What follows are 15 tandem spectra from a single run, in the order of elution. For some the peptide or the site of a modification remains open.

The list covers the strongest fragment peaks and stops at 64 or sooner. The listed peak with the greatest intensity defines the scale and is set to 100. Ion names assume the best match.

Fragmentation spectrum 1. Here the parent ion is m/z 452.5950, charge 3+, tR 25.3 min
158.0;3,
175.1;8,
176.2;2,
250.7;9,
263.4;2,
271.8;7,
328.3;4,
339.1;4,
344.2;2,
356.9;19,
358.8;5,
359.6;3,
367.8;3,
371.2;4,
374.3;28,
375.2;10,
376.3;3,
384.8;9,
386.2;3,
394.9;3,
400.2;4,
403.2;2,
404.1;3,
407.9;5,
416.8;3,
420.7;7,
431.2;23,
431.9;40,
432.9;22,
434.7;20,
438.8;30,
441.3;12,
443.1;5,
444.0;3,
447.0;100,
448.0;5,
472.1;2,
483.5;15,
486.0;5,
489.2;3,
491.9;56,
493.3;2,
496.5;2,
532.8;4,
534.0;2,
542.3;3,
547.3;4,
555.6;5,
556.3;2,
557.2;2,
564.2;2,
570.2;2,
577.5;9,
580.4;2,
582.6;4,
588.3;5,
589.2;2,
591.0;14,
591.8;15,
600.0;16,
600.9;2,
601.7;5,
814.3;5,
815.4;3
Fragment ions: {"175.1": "y1 +R", "374.3": "y3 +QA", "489.2": "y4 +D", "588.3": "y5 +V", "814.3": "y7 +PE", "407.9": "y7(2+)", "486.0": "y8(2+) +R", "386.2": "b1 +[+229.1629]-R", "542.3": "b2 +R", "384.8": "b4(2+) +PE", "434.7": "b5(2+) +V", "491.9": "b6(2+) +D", "375.2": "y3 13C", "815.4": "y7 13C"}
Assignment: [+229.1629]-RRPEVDQAR - 98%

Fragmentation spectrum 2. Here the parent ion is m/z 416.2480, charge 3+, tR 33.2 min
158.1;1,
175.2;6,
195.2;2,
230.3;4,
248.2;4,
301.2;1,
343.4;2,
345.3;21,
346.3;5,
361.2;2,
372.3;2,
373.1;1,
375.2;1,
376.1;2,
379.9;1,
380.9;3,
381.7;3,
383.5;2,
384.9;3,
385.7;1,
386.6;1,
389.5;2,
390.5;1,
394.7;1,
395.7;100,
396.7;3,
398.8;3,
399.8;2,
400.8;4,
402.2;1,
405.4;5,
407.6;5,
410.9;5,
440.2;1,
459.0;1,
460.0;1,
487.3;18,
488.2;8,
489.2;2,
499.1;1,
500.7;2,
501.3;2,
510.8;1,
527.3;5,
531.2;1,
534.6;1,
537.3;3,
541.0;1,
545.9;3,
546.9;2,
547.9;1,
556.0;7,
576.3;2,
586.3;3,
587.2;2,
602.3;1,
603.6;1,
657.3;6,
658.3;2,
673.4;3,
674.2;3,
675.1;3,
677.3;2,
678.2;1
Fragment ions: -
Assignment: no confident match

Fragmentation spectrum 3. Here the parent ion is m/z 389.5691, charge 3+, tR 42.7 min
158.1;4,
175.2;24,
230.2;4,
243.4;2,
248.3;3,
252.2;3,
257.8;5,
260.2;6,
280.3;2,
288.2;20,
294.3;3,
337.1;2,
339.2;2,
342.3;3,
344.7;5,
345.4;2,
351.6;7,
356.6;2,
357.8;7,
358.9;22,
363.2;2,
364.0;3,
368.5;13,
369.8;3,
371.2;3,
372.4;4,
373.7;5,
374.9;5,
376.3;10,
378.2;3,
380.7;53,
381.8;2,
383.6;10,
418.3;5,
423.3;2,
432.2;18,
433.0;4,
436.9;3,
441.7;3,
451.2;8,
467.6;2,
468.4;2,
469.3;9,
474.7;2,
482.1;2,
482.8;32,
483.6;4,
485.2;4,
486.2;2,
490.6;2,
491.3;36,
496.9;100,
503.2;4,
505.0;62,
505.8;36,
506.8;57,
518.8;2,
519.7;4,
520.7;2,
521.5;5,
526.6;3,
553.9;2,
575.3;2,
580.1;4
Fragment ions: -
Assignment: no confident match

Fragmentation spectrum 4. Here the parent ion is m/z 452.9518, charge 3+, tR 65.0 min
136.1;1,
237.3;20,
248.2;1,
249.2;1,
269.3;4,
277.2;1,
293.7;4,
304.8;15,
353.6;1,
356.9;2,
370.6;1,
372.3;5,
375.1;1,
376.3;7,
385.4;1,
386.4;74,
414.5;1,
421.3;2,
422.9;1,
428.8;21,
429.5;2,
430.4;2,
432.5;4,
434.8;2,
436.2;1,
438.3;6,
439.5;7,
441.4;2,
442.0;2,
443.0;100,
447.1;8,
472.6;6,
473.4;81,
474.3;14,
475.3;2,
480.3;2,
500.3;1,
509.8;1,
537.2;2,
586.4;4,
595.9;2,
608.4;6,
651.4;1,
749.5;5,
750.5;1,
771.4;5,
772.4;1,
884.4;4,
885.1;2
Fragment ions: {"376.3": "y1 +K[+229.1629]", "473.4": "y2 +P", "237.3": "y2(2+)", "586.4": "y3 +L", "293.7": "y3(2+)", "771.4": "b5", "386.4": "b5(2+)", "884.4": "b6 +L", "443.0": "b6(2+)", "438.3": "a2", "447.1": "p-H2O(3+)", "474.3": "y2 13C", "772.4": "b5 13C"}
Assignment: [+229.1629]-VHFGTLPK[+229.1629] - 60%

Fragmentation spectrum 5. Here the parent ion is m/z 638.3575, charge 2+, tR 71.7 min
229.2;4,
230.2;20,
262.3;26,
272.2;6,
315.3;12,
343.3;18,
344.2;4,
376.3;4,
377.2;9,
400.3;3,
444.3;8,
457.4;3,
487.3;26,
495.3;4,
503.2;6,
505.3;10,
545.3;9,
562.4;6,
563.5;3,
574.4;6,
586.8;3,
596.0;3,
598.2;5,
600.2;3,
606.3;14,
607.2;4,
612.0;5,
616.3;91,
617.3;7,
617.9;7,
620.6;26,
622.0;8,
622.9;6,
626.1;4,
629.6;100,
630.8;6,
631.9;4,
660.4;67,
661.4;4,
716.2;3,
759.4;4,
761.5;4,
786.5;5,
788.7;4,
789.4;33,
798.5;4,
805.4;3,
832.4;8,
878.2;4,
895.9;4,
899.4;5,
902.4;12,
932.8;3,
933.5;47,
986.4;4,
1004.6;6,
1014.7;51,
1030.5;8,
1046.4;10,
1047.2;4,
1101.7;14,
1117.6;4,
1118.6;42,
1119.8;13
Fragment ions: {"487.3": "y4", "616.3": "y5 +E", "832.4": "y7 +TD", "933.5": "y8 +T", "343.3": "b1 +[+229.1629]-I", "444.3": "b2 +T", "545.3": "b3 +T", "660.4": "b4 +D", "789.4": "b5 +E", "902.4": "b6 +L", "1030.5": "b7 +Q", "1101.7": "b8 +A", "598.2": "y5-H2O", "315.3": "a1", "629.6": "p-H2O(2+)", "617.3": "y5 13C", "661.4": "b4 13C"}
Assignment: [+229.1629]-ITTDELQAR - 95%

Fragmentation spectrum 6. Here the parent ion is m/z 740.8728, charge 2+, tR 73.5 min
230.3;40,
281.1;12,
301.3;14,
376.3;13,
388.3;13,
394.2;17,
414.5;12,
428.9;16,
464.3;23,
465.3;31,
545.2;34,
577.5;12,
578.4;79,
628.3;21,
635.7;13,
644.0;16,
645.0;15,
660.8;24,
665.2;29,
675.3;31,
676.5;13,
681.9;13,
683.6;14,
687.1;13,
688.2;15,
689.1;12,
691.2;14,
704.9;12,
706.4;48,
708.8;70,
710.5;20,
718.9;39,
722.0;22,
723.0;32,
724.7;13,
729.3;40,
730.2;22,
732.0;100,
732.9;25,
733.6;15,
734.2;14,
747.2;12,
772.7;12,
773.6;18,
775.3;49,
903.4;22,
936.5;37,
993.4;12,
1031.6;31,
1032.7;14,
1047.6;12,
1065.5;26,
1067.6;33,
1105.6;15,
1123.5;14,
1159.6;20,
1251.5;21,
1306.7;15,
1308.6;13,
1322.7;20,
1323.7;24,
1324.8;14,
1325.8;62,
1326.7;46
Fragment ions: {"578.4": "y4", "706.4": "y5 +Q", "936.5": "y7 +TE", "1065.5": "y8 +E", "775.3": "b4", "903.4": "b5 +Q", "1031.6": "b6 +Q", "1159.6": "b7 +Q", "1306.7": "b8 +F", "628.3": "b3-H2O", "388.3": "a1", "732.0": "p-H2O(2+)", "1032.7": "b6 13C"}
Assignment: [+229.1629]-WETEQQQFR - 95%

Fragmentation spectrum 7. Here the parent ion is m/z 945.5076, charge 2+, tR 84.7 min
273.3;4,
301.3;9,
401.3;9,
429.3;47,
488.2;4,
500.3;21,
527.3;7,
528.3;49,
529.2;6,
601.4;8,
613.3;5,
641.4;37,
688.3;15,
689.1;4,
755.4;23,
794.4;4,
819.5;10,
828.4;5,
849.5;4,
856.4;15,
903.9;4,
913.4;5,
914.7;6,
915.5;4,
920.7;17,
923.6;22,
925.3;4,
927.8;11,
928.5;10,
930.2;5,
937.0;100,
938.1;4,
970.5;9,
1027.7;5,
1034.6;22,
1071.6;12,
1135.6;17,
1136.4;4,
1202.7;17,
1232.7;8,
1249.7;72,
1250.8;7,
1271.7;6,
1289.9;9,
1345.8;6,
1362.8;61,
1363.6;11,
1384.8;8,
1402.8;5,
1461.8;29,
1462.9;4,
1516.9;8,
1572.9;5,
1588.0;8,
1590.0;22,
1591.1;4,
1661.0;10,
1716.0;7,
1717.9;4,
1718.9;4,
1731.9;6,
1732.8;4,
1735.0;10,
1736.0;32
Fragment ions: -
Assignment: unidentified

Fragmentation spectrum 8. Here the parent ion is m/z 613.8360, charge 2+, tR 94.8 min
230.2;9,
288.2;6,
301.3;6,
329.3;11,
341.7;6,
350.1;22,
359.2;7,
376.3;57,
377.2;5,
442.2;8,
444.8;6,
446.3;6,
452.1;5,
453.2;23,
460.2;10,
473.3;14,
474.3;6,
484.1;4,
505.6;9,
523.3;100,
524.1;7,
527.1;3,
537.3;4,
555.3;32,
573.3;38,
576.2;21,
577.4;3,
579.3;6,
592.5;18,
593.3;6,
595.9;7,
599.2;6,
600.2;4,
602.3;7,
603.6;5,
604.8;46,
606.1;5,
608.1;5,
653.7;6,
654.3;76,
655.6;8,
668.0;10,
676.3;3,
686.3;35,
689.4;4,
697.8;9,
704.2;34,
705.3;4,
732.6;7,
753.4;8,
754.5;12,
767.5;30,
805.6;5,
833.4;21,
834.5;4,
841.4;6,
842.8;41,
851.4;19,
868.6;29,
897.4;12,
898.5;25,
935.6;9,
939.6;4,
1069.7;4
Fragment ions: -
Assignment: no reliable match

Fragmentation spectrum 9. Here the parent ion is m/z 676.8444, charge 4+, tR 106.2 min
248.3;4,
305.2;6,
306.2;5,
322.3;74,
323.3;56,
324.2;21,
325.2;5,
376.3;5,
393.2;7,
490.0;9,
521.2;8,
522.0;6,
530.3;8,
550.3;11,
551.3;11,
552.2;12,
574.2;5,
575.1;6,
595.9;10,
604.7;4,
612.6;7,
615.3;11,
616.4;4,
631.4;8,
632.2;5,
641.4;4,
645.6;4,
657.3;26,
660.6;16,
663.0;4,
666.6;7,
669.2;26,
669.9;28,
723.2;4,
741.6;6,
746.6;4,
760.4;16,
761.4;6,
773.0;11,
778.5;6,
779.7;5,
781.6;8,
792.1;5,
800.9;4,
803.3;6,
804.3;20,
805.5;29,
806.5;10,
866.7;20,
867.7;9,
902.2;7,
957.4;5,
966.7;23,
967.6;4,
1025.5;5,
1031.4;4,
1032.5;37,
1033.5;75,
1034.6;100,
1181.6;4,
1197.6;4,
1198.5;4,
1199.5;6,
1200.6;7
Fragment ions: -
Assignment: unassigned

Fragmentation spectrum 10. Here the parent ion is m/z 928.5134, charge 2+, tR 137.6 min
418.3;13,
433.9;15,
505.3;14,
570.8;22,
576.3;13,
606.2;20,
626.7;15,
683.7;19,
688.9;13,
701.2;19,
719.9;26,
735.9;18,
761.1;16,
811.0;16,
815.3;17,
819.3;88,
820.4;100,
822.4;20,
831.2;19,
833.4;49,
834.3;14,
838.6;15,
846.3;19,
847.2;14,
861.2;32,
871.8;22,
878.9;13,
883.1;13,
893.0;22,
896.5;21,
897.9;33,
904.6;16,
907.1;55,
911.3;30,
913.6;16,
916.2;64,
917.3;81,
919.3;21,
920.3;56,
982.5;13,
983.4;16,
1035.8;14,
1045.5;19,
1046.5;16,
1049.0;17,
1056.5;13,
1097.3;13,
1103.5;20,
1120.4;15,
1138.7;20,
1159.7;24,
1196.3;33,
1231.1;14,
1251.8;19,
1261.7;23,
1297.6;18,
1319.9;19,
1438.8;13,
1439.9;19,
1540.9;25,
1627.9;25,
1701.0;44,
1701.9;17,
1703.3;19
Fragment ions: -
Assignment: unidentified

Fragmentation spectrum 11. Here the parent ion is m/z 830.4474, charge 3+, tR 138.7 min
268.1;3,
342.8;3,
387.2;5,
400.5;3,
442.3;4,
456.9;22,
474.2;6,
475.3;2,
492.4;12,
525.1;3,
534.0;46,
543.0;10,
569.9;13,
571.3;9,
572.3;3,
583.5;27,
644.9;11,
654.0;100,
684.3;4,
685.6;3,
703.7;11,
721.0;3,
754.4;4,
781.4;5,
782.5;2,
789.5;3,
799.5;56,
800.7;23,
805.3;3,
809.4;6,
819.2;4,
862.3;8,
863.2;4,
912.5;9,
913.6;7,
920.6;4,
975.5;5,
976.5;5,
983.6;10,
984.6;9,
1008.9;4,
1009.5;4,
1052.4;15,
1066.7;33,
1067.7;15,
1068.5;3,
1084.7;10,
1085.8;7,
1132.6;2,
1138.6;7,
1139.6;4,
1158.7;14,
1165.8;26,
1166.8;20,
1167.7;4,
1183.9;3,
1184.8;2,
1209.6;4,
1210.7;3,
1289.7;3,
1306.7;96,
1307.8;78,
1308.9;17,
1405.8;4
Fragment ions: -
Assignment: unidentified

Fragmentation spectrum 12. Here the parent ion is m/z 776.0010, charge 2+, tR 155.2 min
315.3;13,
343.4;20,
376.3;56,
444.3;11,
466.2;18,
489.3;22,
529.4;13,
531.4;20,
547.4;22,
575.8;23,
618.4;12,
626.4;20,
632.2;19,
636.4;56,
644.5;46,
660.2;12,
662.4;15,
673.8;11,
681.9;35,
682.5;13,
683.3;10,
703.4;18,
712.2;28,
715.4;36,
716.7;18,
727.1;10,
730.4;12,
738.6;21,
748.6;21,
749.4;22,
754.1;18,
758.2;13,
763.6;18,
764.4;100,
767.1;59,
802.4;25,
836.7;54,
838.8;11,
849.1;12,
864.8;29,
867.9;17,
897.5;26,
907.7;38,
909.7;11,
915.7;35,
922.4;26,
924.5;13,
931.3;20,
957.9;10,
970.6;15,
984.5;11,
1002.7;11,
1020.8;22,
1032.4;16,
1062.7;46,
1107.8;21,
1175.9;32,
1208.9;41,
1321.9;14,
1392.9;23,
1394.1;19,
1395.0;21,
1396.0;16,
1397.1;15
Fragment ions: -
Assignment: unassigned

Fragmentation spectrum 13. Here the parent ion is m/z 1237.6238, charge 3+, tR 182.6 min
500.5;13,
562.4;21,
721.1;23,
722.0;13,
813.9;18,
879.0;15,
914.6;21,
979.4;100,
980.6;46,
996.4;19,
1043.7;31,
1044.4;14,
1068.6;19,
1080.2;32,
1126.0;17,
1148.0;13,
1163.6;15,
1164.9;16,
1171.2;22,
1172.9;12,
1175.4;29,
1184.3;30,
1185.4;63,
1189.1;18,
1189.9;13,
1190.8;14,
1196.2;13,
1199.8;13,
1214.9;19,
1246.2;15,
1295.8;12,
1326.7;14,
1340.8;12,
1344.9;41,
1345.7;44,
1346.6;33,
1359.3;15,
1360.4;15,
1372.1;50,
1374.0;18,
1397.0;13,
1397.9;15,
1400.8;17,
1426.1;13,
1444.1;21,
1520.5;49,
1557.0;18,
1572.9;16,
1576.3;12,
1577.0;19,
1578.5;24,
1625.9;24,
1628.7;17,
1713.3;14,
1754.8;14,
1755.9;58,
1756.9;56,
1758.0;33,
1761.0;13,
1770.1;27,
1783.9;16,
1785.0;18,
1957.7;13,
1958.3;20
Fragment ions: {"1372.1": "y12", "979.4": "y18(2+)", "1184.3": "y22(2+)", "1344.9": "b9", "1625.9": "b12 +PIA", "1754.8": "b13 +E", "1175.4": "y22-H2O(2+)", "1326.7": "b9-H2O", "1043.7": "y8 or y19(2+)"}
Assignment: [+229.1629]-QTYC[+57.0215]VDAYNPIAEPGMTQAGASIQQLLC[+57.0215]LLR - 60%

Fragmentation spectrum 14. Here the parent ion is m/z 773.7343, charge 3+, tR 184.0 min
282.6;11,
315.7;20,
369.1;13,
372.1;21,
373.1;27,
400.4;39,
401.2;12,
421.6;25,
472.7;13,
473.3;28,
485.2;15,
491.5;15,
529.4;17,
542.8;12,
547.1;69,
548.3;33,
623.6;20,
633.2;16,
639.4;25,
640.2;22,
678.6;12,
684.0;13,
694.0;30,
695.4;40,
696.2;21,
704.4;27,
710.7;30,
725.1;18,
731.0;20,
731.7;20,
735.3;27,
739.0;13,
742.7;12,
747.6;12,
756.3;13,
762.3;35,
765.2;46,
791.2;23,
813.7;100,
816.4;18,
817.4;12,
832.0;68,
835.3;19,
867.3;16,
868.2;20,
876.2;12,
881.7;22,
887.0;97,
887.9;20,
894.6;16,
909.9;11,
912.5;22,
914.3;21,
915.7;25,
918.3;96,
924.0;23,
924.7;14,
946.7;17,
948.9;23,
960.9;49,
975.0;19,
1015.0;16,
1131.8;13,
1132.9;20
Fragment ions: {"400.4": "y3 +PQR", "547.1": "y4 +F", "765.2": "y6 +AF", "912.5": "y7 +F", "816.4": "b6", "704.4": "b11(2+)", "813.7": "b13(2+) +FA", "887.0": "b14(2+) +F", "960.9": "b15(2+) +F", "695.4": "b11-H2O(2+)", "401.2": "y3 13C", "548.3": "y4 13C", "817.4": "b6 13C"}
Assignment: [+229.1629]-ESISGIVSEFEFAFFPQR - 90%

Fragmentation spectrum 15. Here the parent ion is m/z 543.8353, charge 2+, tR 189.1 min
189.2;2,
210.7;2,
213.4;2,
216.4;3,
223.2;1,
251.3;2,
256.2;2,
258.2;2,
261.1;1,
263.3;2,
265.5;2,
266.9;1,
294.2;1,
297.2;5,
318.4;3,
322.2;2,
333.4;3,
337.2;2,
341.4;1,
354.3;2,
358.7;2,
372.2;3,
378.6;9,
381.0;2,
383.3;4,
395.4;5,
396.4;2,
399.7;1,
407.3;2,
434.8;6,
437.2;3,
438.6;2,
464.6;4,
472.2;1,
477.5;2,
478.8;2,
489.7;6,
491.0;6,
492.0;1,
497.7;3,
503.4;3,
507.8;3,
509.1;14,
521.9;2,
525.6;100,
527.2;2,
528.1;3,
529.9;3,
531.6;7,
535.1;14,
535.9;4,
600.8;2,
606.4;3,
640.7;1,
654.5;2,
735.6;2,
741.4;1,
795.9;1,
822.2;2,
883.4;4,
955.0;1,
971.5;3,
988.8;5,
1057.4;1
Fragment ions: -
Assignment: unassigned

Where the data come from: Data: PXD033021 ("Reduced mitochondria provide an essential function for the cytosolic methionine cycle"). The origin of the sample is Paratrimastix pyriformis. Sample conditions: material: cells; tmt channels: differential centrifugation subcellular fractions (LOPIT). Digested with trypsin. Tandem mass spectra were obtained on Orbitrap Fusion by means of CID fragmentation. Fragments were measured at unit resolution, so match them within 0.5 m/z.